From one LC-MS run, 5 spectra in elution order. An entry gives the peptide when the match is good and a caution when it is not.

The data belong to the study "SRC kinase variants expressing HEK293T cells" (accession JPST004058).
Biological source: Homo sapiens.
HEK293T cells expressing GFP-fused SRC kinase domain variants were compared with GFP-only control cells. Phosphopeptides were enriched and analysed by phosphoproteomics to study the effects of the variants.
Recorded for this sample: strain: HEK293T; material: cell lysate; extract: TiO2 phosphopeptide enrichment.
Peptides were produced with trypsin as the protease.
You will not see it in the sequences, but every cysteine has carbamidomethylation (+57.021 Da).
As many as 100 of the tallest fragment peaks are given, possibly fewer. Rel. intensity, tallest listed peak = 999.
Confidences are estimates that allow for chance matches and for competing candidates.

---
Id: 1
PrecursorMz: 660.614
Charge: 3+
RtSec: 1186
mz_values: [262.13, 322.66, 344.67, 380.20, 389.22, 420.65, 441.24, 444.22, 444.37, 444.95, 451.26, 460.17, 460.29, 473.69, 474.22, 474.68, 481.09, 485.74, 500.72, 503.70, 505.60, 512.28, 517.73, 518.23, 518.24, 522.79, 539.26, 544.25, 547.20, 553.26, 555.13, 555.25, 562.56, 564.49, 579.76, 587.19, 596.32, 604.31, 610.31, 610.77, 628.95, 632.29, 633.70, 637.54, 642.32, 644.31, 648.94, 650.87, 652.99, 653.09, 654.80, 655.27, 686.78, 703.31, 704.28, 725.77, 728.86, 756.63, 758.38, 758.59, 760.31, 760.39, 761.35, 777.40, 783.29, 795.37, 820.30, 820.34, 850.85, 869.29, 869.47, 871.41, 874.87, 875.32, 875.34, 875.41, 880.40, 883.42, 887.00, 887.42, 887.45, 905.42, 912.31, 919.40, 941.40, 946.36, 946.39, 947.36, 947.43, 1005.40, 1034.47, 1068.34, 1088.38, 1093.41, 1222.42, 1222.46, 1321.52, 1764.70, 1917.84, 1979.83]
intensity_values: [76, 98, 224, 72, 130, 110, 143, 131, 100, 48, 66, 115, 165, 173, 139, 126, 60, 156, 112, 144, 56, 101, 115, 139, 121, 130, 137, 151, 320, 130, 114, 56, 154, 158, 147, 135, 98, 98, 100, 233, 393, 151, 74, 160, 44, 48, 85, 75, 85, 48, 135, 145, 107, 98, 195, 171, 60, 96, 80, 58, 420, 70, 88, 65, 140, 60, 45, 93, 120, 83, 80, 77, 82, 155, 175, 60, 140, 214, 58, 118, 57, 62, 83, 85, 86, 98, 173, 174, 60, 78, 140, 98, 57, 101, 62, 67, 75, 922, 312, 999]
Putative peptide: SKPGAAM(+15.99)VEM(+15.99)ADGY(+79.97)AVDR
Posterior probability: 0.99
Calculated mass: 1978.8166 Da | Explained intensity: 38% | Bond coverage: 10 of 17 | Protein match: Heterogeneous nuclear ribonucleoprotein L (HNRNPL, P14866) | Residues: 417-434 | Organism: Homo sapiens | Order not shown by the fragments: S1-K2, P3-A5, G13-A15, V16-R18
Explained peaks: 389.22 = y3; 760.31 = y6; 875.34 = y7; 946.36 = y8; 473.69 = y8 2+; 1093.41 = y9; 547.20 = y9 2+; 1222.46 = y10; 1321.52 = y11; 1764.70 = y16; 441.24 = b5; 512.28 = b6; 758.38 = b8; 887.42 = b9; 444.22 = b9 2+; 1034.47 = b10; 517.73 = b10 2+; 553.26 = b11 2+; 610.77 = b12 2+; 725.77 = y12-H2O 2+; 544.25 = b11-H2O 2+; 1979.83 = parent; 518.23 = b10 2+ isotope

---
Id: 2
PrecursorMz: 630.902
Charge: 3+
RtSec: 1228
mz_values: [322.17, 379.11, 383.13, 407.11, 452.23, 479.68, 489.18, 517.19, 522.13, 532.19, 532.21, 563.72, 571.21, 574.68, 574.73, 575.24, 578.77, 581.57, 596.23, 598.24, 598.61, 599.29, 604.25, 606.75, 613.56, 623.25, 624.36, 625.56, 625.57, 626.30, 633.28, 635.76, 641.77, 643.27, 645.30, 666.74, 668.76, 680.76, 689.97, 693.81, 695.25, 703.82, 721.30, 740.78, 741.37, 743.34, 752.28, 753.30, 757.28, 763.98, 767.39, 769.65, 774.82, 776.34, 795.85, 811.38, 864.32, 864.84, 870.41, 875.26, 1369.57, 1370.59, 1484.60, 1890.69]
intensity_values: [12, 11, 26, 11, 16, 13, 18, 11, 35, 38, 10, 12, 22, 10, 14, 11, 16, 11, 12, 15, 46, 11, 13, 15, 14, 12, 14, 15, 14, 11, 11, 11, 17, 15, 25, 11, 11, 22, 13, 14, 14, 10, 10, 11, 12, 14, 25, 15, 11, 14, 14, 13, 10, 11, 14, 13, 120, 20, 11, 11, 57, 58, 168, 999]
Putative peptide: YY(+79.97)DSRPGGYGY(+79.97)GYGR
Posterior probability: 0.50
Also possible: YY(+79.97)DSRPGGYGYGY(+79.97)GR [0.45]
Protein match: RNA-binding protein 3 (RBM3, P98179) | Residues: 117-131 | Organism: Homo sapiens
Explained peaks (top candidate): 452.23 = y4; 695.25 = y5; 752.28 = y6; 563.72 = y10 2+; 641.77 = y11 2+; 1369.57 = y12; 1484.60 = y13; 864.32 = y14 2+; 522.13 = b3; 383.13 = b5 2+; 479.68 = b8-H2O 2+; 598.24 = parent-H3PO4 3+; 1890.69 = parent

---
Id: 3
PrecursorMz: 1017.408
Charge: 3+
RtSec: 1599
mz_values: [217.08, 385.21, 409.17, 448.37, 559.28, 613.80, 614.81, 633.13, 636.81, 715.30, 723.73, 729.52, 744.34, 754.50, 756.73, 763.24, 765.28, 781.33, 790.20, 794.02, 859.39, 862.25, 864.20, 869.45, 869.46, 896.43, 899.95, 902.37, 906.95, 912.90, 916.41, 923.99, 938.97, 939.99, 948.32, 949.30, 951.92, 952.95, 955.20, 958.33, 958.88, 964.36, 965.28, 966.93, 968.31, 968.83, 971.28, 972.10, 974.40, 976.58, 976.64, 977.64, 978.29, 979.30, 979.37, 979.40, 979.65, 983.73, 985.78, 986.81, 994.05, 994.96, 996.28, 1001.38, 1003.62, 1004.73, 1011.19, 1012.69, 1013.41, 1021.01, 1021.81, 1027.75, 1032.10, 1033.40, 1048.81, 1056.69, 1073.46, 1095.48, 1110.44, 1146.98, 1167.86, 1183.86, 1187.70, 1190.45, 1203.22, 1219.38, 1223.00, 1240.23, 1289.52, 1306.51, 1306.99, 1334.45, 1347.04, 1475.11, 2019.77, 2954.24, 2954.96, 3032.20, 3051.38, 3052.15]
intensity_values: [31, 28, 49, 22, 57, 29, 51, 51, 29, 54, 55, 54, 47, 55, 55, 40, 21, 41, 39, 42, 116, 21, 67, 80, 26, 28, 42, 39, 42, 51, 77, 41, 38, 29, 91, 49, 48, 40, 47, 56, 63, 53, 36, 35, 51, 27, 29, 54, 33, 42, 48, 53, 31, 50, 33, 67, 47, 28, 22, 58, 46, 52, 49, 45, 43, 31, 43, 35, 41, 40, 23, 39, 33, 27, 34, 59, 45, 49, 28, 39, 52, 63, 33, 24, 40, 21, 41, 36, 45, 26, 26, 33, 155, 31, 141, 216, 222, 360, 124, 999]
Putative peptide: NDQDTWDY(+79.97)TNPNLS(+79.97)GQGDPGSNPNKR
Posterior probability: 0.65
Also possible: NDQDT(+79.97)WDYTNPNLS(+79.97)GQGDPGSNPNKR [0.20]
Protein match: Heterogeneous nuclear ribonucleoprotein L (HNRNPL, P14866) | Residues: 278-303 | Organism: Homo sapiens
Explained peaks (top candidate): 869.46 = y8; 613.80 = y12 2+; 859.39 = y16 2+; 916.41 = y17 2+; 966.93 = y18 2+; 1289.52 = y22 2+; 1347.04 = y23 2+; 1219.38 = b9

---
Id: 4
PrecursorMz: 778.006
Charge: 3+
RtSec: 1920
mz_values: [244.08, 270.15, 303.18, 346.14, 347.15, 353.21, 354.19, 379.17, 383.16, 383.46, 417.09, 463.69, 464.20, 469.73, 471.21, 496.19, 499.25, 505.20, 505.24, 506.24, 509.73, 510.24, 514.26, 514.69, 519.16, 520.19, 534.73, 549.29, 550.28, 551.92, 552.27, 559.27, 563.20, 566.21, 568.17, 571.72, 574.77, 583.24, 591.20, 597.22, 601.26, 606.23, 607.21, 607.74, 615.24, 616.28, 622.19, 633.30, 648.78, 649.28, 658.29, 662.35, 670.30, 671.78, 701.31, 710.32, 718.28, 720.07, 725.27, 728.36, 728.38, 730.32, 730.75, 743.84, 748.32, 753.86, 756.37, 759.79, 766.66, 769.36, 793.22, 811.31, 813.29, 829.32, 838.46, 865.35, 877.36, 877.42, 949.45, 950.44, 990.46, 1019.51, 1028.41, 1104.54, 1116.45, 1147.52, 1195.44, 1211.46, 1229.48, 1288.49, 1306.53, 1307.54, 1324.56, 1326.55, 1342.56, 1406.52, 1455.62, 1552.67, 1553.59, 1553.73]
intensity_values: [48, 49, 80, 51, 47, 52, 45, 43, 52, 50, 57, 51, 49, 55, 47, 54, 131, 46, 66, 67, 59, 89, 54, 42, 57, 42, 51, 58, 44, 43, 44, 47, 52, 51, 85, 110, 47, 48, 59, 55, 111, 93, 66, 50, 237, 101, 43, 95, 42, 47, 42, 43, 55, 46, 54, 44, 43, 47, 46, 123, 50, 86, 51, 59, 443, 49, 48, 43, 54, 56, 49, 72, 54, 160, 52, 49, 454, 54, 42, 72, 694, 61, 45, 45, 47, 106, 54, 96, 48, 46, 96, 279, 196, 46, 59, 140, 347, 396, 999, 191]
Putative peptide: QQIESY(+79.97)PTDSILEDQSDQR
Posterior probability: 0.99
Calculated mass: 2330.9904 Da | Explained intensity: 30% | Bond coverage: 9 of 18 | Protein match: SWI/SNF-related matrix-associated actin-dependent regulator of chromatin subfamily B member 1 (SMARCB1, Q12824) | Residues: 243-261 | Organism: Homo sapiens | Order not shown by the fragments: Q1-E4, S5-Y6, P7-S10, S16-D17, Q18-R19
Explained peaks: 303.18 = y2; 505.24 = y4; 633.30 = y5; 748.32 = y6; 877.36 = y7; 990.46 = y8; 552.27 = y9 2+; 499.25 = b4; 829.32 = b6; 1229.48 = b10; 1342.56 = b11; 616.28 = y5-NH3; 730.32 = y6-H2O; 743.84 = y13-NH3 2+; 865.35 = y14-NH3 2+; 811.31 = b6-H2O; 1211.46 = b10-H2O; 1324.56 = b11-H2O

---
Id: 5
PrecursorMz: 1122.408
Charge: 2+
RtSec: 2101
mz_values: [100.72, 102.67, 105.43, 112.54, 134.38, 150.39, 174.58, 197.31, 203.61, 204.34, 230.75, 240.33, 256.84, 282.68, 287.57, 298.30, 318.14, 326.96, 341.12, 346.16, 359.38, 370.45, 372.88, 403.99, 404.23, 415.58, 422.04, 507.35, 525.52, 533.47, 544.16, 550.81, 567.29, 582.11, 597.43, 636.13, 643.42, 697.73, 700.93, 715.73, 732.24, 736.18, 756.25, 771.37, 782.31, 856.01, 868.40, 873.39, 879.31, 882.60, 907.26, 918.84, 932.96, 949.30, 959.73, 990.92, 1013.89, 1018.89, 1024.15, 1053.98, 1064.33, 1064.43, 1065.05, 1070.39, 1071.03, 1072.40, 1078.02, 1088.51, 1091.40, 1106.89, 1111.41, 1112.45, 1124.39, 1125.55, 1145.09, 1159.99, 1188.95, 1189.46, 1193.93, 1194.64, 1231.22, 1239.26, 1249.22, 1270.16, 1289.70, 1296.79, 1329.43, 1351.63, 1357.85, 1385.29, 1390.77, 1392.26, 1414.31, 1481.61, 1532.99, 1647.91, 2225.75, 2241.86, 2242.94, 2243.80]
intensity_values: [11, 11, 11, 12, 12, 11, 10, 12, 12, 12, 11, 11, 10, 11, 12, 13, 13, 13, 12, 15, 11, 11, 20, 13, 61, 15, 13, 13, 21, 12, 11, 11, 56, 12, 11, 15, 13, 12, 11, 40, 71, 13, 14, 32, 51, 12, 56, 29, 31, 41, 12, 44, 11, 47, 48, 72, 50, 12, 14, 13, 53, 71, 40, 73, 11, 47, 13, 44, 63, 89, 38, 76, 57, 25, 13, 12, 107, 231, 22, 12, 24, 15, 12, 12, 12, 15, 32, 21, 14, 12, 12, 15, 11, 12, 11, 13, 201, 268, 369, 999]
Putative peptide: SMGYDDLDY(+79.97)GM(+15.99)MSDYGTAR
Posterior probability: 0.25
Also possible: SMGYDDLDY(+79.97)GMM(+15.99)SDYGTAR [0.20]; SMGYDDLDYGM(+15.99)MS(+79.97)DYGTAR [0.10]; something else [0.45]
Explained peaks (top candidate): 404.23 = y4; 567.29 = y5; 782.31 = b7; 1070.39 = y18-NH3 2+; 879.31 = b8-H2O; 2243.80 = parent